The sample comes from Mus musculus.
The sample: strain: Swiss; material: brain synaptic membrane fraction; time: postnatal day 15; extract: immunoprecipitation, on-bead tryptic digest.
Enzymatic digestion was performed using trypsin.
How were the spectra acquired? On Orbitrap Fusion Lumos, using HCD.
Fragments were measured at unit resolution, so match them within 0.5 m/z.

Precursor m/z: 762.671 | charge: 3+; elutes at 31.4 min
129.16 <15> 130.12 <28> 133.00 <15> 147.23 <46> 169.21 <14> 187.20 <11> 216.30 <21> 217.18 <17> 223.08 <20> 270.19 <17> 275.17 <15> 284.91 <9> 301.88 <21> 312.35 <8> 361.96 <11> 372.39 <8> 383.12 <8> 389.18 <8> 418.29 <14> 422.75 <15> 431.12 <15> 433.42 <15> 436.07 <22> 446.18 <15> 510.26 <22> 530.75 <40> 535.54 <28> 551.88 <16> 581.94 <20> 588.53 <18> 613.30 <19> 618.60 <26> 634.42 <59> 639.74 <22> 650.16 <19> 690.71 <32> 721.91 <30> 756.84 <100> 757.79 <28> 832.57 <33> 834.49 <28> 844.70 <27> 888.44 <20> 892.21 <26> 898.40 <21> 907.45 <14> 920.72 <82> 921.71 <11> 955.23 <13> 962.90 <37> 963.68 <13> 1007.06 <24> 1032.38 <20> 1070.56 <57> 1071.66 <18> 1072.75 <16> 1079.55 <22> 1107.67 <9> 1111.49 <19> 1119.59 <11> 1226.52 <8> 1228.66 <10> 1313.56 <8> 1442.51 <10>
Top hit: LMDRFDFGEDSEHSEESKK
Estimated confidence: near certain, 99%
Mods: none
Elemental formula: C96H144N26O37S
Explained intensity: 33%
Peak assignments:
756.84,precursor-H2O(3+)
1070.56,b18(2+)
147.23,y1
530.75,y9(2+)
962.90,b16(2+)
721.91,b12(2+)
130.12,y1-NH3
898.40,b15(2+)
1111.49,b9
588.53,y10(2+)
422.75,y7(2+)
275.17,y2
907.45,b7-H2O
1442.51,b12
1313.56,b11
1226.52,b10